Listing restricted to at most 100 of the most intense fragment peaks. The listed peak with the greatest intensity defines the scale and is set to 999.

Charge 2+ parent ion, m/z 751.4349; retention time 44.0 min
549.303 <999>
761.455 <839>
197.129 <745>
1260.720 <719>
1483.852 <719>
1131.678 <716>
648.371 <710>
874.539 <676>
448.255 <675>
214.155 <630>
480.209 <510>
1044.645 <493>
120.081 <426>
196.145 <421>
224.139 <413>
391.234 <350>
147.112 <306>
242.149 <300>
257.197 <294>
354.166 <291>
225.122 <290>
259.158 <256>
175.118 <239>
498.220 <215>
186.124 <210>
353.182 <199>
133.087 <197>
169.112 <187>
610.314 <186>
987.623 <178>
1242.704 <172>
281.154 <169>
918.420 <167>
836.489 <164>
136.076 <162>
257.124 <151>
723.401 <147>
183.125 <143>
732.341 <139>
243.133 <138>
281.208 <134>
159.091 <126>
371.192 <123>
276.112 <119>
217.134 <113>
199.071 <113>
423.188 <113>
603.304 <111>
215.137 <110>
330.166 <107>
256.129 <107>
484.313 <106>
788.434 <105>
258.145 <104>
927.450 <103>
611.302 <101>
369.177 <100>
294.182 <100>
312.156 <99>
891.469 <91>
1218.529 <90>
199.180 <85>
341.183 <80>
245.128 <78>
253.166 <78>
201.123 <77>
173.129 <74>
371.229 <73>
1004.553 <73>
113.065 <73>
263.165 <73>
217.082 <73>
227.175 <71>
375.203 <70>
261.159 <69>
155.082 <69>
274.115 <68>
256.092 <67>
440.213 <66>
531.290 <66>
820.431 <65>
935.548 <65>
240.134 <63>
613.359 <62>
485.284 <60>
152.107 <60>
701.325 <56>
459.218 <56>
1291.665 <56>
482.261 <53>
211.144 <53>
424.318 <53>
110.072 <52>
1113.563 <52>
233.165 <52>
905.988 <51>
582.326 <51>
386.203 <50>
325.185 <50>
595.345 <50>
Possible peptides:
#1 QLESGLLLVTGPFK, 0.99
Modifications: none | Molecular formula: C70H116N16O20 | Backbone bonds with an ion: 12 of 13 | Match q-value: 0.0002 | Measured neutral mass: 1500.855 Da | Order taken from the database: Q1-L2
Labelled peaks:
| m/z | ion |
|---|---|
| 120.081 | imm. F |
| 147.112 | y(1)+ |
| 155.082 | GP internal |
| 173.129 | VT-CO internal |
| 199.071 | ES-H2O internal |
| 199.180 | LL-CO internal |
| 201.123 | VT internal |
| 214.155 | a(2)+ |
| 215.137 | LE-CO internal |
| 217.082 | ES internal |
| 217.134 | PF-CO internal |
| 224.139 | b(2)-H2O+ |
| 225.122 | b(2)-NH3+ |
| 227.175 | LL internal |
| 240.134 | SGL-H2O internal |
| 242.149 | b(2)+ |
| 243.133 | LE internal |
| 245.128 | PF internal |
| 256.129 | TGP internal |
| 258.145 | SGL internal |
| 294.182 | y(2)+ |
| 312.156 | LES-H2O internal |
| 330.166 | LES internal |
| 353.182 | b(3)-H2O+ |
| 354.166 | b(3)-NH3+ |
| 371.192 | b(3)+ |
| 371.229 | SGLL internal |
| 391.234 | y(3)+ |
| 440.213 | b(4)-H2O+ |
| 448.255 | y(4)+ |
| 498.220 | b(5)-NH3+ |
| 531.290 | y(5)-H2O+ |
| 549.303 | y(5)+ |
| 610.314 | b(6)-H2O+ |
| 611.302 | b(6)-NH3+ |
| 648.371 | y(6)+ |
| 723.401 | b(7)-H2O+ |
| 761.455 | y(7)+ |
| 836.489 | b(8)-H2O+ |
| 874.539 | y(8)+ |
| 935.548 | b(9)-H2O+ |
| 987.623 | y(9)+ |
| 1044.645 | y(10)+ |
| 1131.678 | y(11)+ |
| 1242.704 | y(12)-H2O+ |
| 1260.720 | y(12)+ |

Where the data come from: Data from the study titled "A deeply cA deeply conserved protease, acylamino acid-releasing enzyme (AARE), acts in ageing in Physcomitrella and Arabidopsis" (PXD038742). Protease for the digest: trypsin. Spectra were acquired on Q Exactive.